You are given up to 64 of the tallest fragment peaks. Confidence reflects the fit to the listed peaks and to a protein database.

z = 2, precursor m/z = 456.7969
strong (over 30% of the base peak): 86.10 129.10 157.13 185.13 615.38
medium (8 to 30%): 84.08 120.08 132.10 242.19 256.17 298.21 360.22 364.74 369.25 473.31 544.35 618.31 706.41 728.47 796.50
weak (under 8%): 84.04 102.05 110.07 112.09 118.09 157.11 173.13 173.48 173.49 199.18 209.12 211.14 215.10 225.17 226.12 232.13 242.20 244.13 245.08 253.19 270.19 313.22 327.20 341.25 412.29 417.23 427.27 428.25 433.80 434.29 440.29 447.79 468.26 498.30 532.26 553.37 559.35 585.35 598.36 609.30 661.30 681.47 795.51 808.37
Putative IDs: {"ALLAALKNV": "99%"}
Elemental formula: C42H77N11O11
Intensity explained: 67%
Backbone bonds with an ion: 7 of 8
From protein: Exosome complex component RRP43 (EXOSC8, Q96B26)
Protein positions: 155-163
Order taken from the database: A1-L2
Ion assignments: 118.09: y1, 232.13: y2, 360.22: y3, 473.31: y4, 544.35: y5, 615.38: y6, 728.47: y7, 364.74: y7++, 185.13: b2, 298.21: b3, 369.25: b4, 440.29: b5, 553.37: b6, 681.47: b7, 795.51: b8, 215.10: y2-NH3, 598.36: y6-NH3, 157.13: a2, 341.25: a4, 412.29: a5, 447.79: precursor-H2O++, 242.19: LK internal, 256.17: LAA internal, 313.22: ALK internal, 427.27: ALKN internal, 84.08: imm K-NH3, 86.10: imm L/I

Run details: Sample species: Homo sapiens. Sample conditions: run type: fraction series; strain: SK-N-MC expressing HLA-A*02:01; material: cells; health: Ewing sarcoma; treatment: interferon gamma; dose: 100 IU/mL; time: 24 h; extract: HLA class I peptides (bb7.2 immunoprecipitation); fraction: 6. Protease treatment was omitted before the peptides were measured. Instrument: Orbitrap Fusion, HCD.